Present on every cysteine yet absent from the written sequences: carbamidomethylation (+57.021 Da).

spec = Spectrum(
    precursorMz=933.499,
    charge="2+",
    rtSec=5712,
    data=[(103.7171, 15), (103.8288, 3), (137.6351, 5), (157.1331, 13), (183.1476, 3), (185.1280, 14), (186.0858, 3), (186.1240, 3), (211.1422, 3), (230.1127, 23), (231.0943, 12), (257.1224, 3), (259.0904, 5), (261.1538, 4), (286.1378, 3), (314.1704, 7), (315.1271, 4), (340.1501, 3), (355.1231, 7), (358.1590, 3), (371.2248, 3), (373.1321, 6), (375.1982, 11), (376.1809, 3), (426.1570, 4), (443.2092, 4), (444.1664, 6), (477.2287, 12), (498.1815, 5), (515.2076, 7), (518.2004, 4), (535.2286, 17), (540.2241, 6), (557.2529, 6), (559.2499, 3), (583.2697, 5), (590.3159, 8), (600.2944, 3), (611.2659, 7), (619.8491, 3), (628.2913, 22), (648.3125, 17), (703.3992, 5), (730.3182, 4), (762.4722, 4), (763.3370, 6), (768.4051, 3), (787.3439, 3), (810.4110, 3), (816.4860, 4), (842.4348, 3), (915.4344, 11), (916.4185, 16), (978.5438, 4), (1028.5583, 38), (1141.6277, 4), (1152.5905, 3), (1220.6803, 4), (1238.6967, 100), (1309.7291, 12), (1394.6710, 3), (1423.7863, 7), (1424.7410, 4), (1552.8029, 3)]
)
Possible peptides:
  AIEENAPLPDLLITDGGK	confident
Chemical formula: C82H136N20O29 | Backbone bonds with an ion: 13 of 17 | From protein: UvrABC system protein C (uvrC, A0A412PJN3) | Species: Bacteroides intestinalis | Precursor neutral mass: 1864.983 Da | Order taken from the database: A1-I2, P9-D10, G16-K18
Assignments: 157.1331 a2, 183.1476 internal-PL-CO, 185.1280 b2, 186.0858 internal-NA, 186.1240 y2-H2O, 211.1422 internal-PL, 231.0943 internal-EE-CO, 259.0904 internal-EE, 261.1538 y3, 314.1704 b3, 315.1271 internal-ENA, 355.1231 internal-EEN-H2O, 373.1321 internal-EEN, 376.1809 y4, 443.2092 b4, 477.2287 y5, 540.2241 b5-NH3, 557.2529 b5, 590.3159 y6, 600.2944 a6, 611.2659 b6-NH3, 619.8491 y12^2, 628.2913 b6, 703.3992 y7, 768.4051 y15-NH3^2, 816.4860 y8, 1028.5583 y10, 1141.6277 y11, 1220.6803 y12-H2O, 1238.6967 y12, 1309.7291 y13, 1423.7863 y14, 1552.8029 y15

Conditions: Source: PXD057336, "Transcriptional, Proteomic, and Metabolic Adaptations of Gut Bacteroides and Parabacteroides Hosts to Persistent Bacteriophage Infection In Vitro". Enzymatic digestion was performed using trypsin. Precursors were fragmented using HCD; instrument: Orbitrap Exploris 480.